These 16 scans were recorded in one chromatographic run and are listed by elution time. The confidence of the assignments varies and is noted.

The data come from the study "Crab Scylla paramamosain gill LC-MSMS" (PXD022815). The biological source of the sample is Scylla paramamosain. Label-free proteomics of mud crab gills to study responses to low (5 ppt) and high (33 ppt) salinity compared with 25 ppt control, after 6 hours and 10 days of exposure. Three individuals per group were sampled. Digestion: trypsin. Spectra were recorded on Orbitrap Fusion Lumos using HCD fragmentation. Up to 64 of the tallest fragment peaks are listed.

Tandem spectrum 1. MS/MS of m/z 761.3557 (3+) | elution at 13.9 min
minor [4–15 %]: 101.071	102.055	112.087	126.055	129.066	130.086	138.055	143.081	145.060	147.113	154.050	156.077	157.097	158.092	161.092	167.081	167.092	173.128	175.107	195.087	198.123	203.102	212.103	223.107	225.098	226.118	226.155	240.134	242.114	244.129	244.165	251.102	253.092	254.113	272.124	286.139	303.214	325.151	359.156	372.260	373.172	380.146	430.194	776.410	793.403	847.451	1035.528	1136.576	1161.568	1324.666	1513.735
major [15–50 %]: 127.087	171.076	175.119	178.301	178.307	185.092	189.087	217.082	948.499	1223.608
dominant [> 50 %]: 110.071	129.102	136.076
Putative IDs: {"SEYSTTTTSTSTSTASTTDKPK": "99%"}
Backbone bonds with an ion: 12 of 21; Source protein: Calponin-homology (CH) domain-containing protein (O3P69_019218, A0AAW0SWZ8); Residues: 2832-2853; Protein's organism: Scylla paramamosain
Peak annotations: [(102.055, "imm. E"), (129.102, "y1-H2O"), (130.086, "y1-NH3"), (136.076, "imm. Y"), (147.113, "y1"), (189.087, "a2"), (217.082, "b2"), (226.155, "y2-H2O"), (244.165, "y2"), (372.260, "y3"), (380.146, "b3"), (776.410, "y7"), (847.451, "y8"), (948.499, "y9"), (1035.528, "y10"), (1136.576, "y11"), (1223.608, "y12"), (1324.666, "y13")]

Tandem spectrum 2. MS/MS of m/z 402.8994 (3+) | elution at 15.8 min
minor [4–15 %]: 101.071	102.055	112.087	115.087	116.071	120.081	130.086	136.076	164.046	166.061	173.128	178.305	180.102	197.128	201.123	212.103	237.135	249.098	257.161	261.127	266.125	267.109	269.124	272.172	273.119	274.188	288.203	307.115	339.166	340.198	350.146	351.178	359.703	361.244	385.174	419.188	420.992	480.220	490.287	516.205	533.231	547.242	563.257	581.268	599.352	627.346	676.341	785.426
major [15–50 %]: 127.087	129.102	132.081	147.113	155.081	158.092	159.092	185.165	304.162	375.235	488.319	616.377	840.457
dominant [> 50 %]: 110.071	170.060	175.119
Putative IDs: {"VIGPGGVHETIK": "90%"}
Backbone bonds with an ion: 5 of 11; Source protein: Calponin-homology (CH) domain-containing protein (O3P69_012876, A0AAW0TUK1); Residues: 513-524; Protein's organism: Scylla paramamosain
Peak annotations: [(102.055, "imm. E"), (110.071, "imm. H"), (129.102, "y1-H2O"), (130.086, "y1-NH3"), (147.113, "y1"), (185.165, "a2"), (212.103, "int. GPG"), (237.135, "y4-NH3++"), (269.124, "int. GPGG"), (351.178, "int. GGVH"), (361.244, "y3"), (490.287, "y4"), (627.346, "y5"), (840.457, "y8")]

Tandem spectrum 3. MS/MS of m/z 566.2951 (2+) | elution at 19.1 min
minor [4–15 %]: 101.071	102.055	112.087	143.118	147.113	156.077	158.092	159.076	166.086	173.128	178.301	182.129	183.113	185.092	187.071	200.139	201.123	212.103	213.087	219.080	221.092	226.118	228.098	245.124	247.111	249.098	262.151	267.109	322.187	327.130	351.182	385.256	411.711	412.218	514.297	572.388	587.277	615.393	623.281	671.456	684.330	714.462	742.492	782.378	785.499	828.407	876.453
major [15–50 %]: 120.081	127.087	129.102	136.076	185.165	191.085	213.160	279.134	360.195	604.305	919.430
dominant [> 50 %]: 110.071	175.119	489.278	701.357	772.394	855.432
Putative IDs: {"LVM(+15.99)APDGGISR": "98%"}
Backbone bonds with an ion: 7 of 10; Source protein: Allantoate amidinohydrolase (O3P69_005673, A0AAW0U817); Residues: 365-375; Protein's organism: Scylla paramamosain
Peak annotations: [(112.087, "imm. R-NH3"), (158.092, "y1-NH3"), (173.128, "int. IS-CO"), (175.119, "y1"), (183.113, "int. IS-H2O"), (185.092, "int. PD-CO"), (185.165, "a2"), (191.085, "int. M(+15.99)A-CO"), (201.123, "int. IS"), (213.087, "int. PD"), (213.160, "b2"), (219.080, "int. M(+15.99)A"), (245.124, "y2-NH3"), (247.111, "int. VM(+15.99)"), (262.151, "y2"), (327.130, "int. PDGG"), (351.182, "y7++"), (360.195, "b3"), (489.278, "y5"), (587.277, "y6-NH3"), (604.305, "y6"), (684.330, "y7-NH3"), (701.357, "y7"), (772.394, "y8"), (855.432, "y9-CH4SO"), (919.430, "y9")]

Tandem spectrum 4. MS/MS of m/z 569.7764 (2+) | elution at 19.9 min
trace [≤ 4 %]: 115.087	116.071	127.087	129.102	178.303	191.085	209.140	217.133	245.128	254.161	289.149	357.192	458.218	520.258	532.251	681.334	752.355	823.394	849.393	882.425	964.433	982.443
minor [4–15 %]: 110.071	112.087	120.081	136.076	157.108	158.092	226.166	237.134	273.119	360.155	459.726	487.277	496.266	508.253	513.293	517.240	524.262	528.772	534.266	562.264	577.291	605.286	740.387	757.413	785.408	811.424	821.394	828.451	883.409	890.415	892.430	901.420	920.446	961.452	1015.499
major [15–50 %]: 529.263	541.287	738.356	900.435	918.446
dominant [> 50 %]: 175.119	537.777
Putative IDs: {"RPM(+15.99)GFPFDR": "99%"}
Backbone bonds with an ion: 6 of 8
Peak annotations: [(112.087, "imm. R-NH3"), (120.081, "imm. F"), (157.108, "y1-H2O"), (158.092, "y1-NH3"), (175.119, "y1"), (226.166, "a2"), (237.134, "b2-NH3"), (254.161, "b2"), (273.119, "y2-NH3"), (360.155, "int. PFD"), (458.218, "b4"), (517.240, "y4-NH3"), (534.266, "y4"), (537.777, "p-CH4SO++"), (541.287, "b5-CH4SO"), (577.291, "a5"), (605.286, "b5"), (681.334, "y5"), (738.356, "y6"), (785.408, "b7-CH4SO"), (821.394, "y7-CH4SO"), (900.435, "b8-CH4SO"), (918.446, "y8-CH4SO"), (964.433, "b8"), (982.443, "y8")]

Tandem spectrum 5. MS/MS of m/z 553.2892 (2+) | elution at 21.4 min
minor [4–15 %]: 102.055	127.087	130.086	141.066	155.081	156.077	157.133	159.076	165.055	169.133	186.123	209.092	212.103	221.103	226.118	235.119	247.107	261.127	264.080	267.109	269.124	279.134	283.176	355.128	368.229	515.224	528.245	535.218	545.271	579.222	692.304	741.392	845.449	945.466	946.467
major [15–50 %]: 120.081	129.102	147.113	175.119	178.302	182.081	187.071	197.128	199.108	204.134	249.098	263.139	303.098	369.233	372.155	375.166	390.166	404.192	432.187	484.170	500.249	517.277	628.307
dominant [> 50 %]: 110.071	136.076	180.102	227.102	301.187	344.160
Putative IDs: {"IM(+15.99)GPNYIPGK": "99%"}
Backbone bonds with an ion: 5 of 9
Peak annotations: [(129.102, "y1-H2O"), (130.086, "y1-NH3"), (136.076, "imm. Y"), (147.113, "y1"), (186.123, "y2-H2O"), (197.128, "b2-CH4SO"), (204.134, "y2"), (261.127, "b2"), (283.176, "y3-H2O"), (301.187, "y3"), (628.307, "b6-CH4SO"), (692.304, "b6"), (741.392, "b7-CH4SO"), (845.449, "y8")]

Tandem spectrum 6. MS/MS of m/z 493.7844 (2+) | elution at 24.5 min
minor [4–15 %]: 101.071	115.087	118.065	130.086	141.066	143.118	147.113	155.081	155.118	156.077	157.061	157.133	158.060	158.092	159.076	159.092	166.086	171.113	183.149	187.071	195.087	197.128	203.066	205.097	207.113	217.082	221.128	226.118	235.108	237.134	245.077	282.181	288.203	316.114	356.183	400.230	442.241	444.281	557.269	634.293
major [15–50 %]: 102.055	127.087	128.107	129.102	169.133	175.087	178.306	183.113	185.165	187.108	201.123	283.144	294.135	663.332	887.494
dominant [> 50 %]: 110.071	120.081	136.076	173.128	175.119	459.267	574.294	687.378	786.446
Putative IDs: {"VTVLDNGLR": "99%"}
Backbone bonds with an ion: 7 of 8; Source protein: Mitochondrial-processing peptidase subunit beta (O3P69_004166, A0AAW0UGF3); Residues: 48-56; Protein's organism: Scylla paramamosain
Peak annotations: [(143.118, "int. GL-CO"), (158.092, "y1-NH3"), (171.113, "int. GL"), (173.128, "a2"), (175.119, "y1"), (183.113, "b2-H2O"), (201.123, "b2"), (282.181, "b3-H2O"), (288.203, "y2"), (442.241, "y4-NH3"), (459.267, "y4"), (557.269, "y5-NH3"), (574.294, "y5"), (687.378, "y6"), (786.446, "y7"), (887.494, "y8")]

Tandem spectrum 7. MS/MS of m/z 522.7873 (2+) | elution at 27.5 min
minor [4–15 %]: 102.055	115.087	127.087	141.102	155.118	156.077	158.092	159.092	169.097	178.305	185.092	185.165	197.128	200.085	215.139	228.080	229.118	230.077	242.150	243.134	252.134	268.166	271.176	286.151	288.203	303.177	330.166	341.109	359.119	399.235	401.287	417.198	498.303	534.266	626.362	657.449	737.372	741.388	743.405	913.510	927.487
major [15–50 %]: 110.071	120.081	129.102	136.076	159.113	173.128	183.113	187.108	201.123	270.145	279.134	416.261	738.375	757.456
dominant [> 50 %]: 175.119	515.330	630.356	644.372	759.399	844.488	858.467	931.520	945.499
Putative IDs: {"VSLDDVQLR": "99%"}
Backbone bonds with an ion: 7 of 8; Source protein: GDP/GTP exchange factor Sec2 N-terminal domain-containing protein (O3P69_008747, A0AAW0SLF9); Residues: 113-121; Protein's organism: Scylla paramamosain
Peak annotations: [(158.092, "y1-NH3"), (159.113, "a2"), (169.097, "b2-H2O"), (175.119, "y1"), (187.108, "b2"), (271.176, "y2-NH3"), (288.203, "y2"), (399.235, "y3-NH3"), (416.261, "y3"), (498.303, "y4-NH3"), (515.330, "y4"), (630.356, "y5"), (858.467, "y7"), (927.487, "y8-H2O"), (945.499, "y8")]

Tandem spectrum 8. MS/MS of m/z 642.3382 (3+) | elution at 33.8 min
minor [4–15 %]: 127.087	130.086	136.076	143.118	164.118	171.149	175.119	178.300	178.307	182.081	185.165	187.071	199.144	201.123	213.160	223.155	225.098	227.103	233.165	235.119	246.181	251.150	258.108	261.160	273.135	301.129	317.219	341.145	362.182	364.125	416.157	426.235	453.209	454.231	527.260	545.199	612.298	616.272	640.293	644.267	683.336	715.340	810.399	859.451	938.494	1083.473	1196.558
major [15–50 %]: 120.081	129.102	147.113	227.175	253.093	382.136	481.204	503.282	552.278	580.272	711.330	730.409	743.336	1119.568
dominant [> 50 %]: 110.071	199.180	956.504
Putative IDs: {"IIVVEDHYPEGGIGEAVK": "99%"}
Backbone bonds with an ion: 9 of 17; Source protein: transketolase (O3P69_006009, A0AAW0U555); Residues: 570-587; Protein's organism: Scylla paramamosain
Peak annotations: [(110.071, "imm. H"), (129.102, "y1-H2O"), (130.086, "y1-NH3"), (136.076, "imm. Y"), (147.113, "y1"), (171.149, "int. VV-CO"), (185.165, "int. IV-CO"), (187.071, "int. EG"), (199.144, "int. VV"), (199.180, "a2"), (213.160, "int. IV"), (225.098, "int. DH-CO"), (227.103, "int. PE"), (227.175, "b2"), (246.181, "y2"), (253.093, "int. DH"), (258.108, "int. GEA"), (273.135, "int. HY-CO"), (301.129, "int. HY"), (317.219, "y3"), (341.145, "int. PEGG"), (364.125, "int. EDH-H2O"), (382.136, "int. EDH"), (416.157, "int. DHY"), (454.231, "int. PEGGI"), (481.204, "int. VEDH"), (503.282, "y5"), (545.199, "int. EDHY"), (730.409, "y8"), (859.451, "y9"), (938.494, "y10-H2O"), (956.504, "y10"), (1119.568, "y11")]

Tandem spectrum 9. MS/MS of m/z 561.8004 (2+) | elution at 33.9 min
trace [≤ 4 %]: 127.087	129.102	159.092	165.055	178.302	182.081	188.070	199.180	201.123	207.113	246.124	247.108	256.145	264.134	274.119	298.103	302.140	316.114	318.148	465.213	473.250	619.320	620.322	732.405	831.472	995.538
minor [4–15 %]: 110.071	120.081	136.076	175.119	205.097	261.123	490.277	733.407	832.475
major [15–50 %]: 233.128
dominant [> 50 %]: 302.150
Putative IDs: not identified

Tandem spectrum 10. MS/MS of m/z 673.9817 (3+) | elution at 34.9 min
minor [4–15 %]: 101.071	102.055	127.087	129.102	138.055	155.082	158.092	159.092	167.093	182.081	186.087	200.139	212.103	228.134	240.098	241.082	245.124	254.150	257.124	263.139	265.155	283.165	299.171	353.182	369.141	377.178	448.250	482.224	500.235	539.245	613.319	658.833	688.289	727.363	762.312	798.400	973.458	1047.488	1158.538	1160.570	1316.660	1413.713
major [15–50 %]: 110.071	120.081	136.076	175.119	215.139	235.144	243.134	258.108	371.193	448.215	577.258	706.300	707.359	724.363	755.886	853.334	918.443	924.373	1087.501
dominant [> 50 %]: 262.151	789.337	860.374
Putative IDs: {"LEQELNAANIAM(+15.99)EEADSR": "99%"}
Backbone bonds with an ion: 14 of 17; Source protein: Myosin motor domain-containing protein (O3P69_018921, A0AAW0SHC1); Residues: 945-962; Protein's organism: Scylla paramamosain
Peak annotations: [(101.071, "imm. Q"), (102.055, "imm. E"), (158.092, "y1-NH3"), (175.119, "y1"), (215.139, "a2"), (243.134, "b2"), (245.124, "y2-NH3"), (257.124, "int. NAA"), (262.151, "y2"), (299.171, "int. LNA"), (353.182, "b3-H2O"), (371.193, "b3"), (377.178, "y3"), (448.215, "y4"), (482.224, "b4-H2O"), (500.235, "b4"), (577.258, "y5"), (613.319, "b5"), (688.289, "y6-H2O"), (706.300, "y6"), (727.363, "b6"), (789.337, "y7-CH4SO"), (798.400, "b7"), (853.334, "y7"), (860.374, "y8-CH4SO"), (924.373, "y8"), (973.458, "y9-CH4SO"), (1087.501, "y10-CH4SO"), (1158.538, "y11-CH4SO")]

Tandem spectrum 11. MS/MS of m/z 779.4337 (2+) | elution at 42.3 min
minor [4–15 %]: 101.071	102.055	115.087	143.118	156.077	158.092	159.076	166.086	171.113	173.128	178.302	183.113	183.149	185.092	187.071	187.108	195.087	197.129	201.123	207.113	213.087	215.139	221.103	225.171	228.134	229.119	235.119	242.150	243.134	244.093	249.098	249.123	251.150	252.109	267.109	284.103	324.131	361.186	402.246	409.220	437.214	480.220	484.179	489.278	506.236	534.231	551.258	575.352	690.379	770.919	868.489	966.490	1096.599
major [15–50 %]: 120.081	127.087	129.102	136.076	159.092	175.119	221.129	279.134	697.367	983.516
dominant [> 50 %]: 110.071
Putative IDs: {"RLQIELDDLVSTR": "90%"}
Backbone bonds with an ion: 4 of 12; Source protein: Myosin motor domain-containing protein (O3P69_018921, A0AAW0SHC1); Residues: 1168-1180; Protein's organism: Scylla paramamosain
Peak annotations: [(101.071, "imm. Q"), (102.055, "imm. E"), (158.092, "y1-NH3"), (175.119, "y1"), (575.352, "y5"), (690.379, "y6"), (770.919, "p-NH3++"), (868.489, "b7"), (966.490, "b8-NH3"), (983.516, "b8"), (1096.599, "b9")]

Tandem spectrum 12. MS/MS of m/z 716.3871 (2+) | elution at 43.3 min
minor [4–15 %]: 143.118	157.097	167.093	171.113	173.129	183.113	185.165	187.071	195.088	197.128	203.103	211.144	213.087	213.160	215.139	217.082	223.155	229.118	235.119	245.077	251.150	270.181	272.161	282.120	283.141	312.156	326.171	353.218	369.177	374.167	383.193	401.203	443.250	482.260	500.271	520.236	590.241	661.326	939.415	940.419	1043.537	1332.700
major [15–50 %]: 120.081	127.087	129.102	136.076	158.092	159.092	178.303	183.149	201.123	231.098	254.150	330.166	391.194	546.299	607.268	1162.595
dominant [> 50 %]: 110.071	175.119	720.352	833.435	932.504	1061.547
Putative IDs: {"VGLTEVIISESER": "99%"}
Backbone bonds with an ion: 11 of 12; Source protein: Laminin subunit beta-1 (O3P69_007682, A0AAW0UY27); Residues: 1704-1716; Protein's organism: Scylla paramamosain
Peak annotations: [(129.102, "a2"), (143.118, "int. GL-CO"), (157.097, "b2"), (158.092, "y1-NH3"), (171.113, "int. GL"), (173.129, "int. IS-CO"), (175.119, "y1"), (183.113, "int. IS-H2O"), (185.165, "int. VI-CO"), (197.128, "int. LT-H2O"), (201.123, "int. IS"), (203.103, "int. TE-CO"), (213.087, "int. TE-H2O"), (213.160, "int. VI"), (215.139, "int. LT"), (217.082, "int. SE"), (229.118, "int. EV"), (231.098, "int. TE"), (254.150, "int. GLT-H2O"), (270.181, "b3"), (272.161, "int. GLT"), (312.156, "int. TEV-H2O"), (330.166, "int. TEV"), (353.218, "b4-H2O"), (374.167, "y3-NH3"), (391.194, "y3"), (401.203, "int. GLTE"), (443.250, "int. LTEV"), (482.260, "b5-H2O"), (500.271, "b5"), (520.236, "y4"), (590.241, "y5-NH3"), (607.268, "y5"), (720.352, "y6"), (833.435, "y7"), (932.504, "y8"), (1043.537, "y9-H2O"), (1061.547, "y9"), (1162.595, "y10"), (1332.700, "y12")]

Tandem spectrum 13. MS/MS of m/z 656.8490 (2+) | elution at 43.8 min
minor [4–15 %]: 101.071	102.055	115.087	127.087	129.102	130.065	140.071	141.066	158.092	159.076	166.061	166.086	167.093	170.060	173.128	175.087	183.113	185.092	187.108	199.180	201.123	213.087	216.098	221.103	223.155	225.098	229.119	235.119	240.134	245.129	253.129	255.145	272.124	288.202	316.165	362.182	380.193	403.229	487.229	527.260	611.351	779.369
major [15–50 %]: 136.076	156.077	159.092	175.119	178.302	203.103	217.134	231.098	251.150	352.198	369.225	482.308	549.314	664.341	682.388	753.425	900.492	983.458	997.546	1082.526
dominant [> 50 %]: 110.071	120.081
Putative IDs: {"LSDPFAAELPPR": "99%"}
Backbone bonds with an ion: 9 of 11; Source protein: Aconitate hydratase, mitochondrial (O3P69_003036, A0AAW0ULK6); Residues: 491-502; Protein's organism: Scylla paramamosain
Peak annotations: [(102.055, "imm. E"), (120.081, "imm. F"), (158.092, "y1-NH3"), (173.128, "a2"), (175.119, "y1"), (183.113, "b2-H2O"), (201.123, "b2"), (255.145, "y2-NH3"), (272.124, "int. AAE"), (316.165, "int. PFA"), (352.198, "y3-NH3"), (369.225, "y3"), (482.308, "y4"), (611.351, "y5"), (682.388, "y6"), (753.425, "y7"), (900.492, "y8"), (997.546, "y9")]

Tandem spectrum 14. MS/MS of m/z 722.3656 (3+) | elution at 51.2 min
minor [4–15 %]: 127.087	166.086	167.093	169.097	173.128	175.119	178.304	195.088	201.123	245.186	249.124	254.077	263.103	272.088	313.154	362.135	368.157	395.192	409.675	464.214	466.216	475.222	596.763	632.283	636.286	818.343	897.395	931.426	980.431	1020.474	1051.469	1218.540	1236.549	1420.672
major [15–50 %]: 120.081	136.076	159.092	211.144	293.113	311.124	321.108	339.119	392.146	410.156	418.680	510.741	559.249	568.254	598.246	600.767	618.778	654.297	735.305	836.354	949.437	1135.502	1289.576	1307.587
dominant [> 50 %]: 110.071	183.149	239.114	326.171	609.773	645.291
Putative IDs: no confident match

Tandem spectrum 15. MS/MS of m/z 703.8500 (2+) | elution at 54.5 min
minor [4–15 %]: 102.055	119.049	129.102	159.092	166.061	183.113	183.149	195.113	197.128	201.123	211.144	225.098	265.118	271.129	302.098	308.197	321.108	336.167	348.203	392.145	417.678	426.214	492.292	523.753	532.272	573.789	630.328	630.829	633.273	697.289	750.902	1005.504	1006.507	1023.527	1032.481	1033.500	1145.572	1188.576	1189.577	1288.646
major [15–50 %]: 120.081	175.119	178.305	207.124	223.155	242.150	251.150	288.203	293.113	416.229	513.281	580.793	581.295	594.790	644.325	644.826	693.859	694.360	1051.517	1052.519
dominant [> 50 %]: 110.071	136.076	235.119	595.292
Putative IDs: unassigned

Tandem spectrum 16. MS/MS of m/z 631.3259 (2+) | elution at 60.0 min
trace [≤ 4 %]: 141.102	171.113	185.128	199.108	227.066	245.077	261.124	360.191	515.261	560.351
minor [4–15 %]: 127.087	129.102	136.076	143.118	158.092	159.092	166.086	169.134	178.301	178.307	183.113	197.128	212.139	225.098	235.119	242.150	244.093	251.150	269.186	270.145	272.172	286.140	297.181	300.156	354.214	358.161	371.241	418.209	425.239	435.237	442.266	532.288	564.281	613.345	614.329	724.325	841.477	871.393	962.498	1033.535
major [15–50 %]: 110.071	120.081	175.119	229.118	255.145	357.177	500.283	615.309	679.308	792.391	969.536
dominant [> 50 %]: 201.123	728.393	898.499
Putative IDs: {"DLAGLLDELM(+15.99)R": "99%"}
Backbone bonds with an ion: 8 of 10; Source protein: Dystonin (O3P69_016548, A0AAW0SHI8); Residues: 2578-2588; Protein's organism: Scylla paramamosain
Peak annotations: [(158.092, "y1-NH3"), (175.119, "y1"), (201.123, "a2"), (229.118, "b2"), (242.150, "int. LAG"), (300.156, "b3"), (357.177, "b4"), (358.161, "int. LDE"), (371.241, "y3-CH4SO"), (418.209, "y3-NH3"), (435.237, "y3"), (500.283, "y4-CH4SO"), (564.281, "y4"), (615.309, "y5-CH4SO"), (679.308, "y5"), (728.393, "y6-CH4SO"), (792.391, "y6"), (841.477, "y7-CH4SO"), (898.499, "y8-CH4SO"), (962.498, "y8"), (969.536, "y9-CH4SO"), (1033.535, "y9")]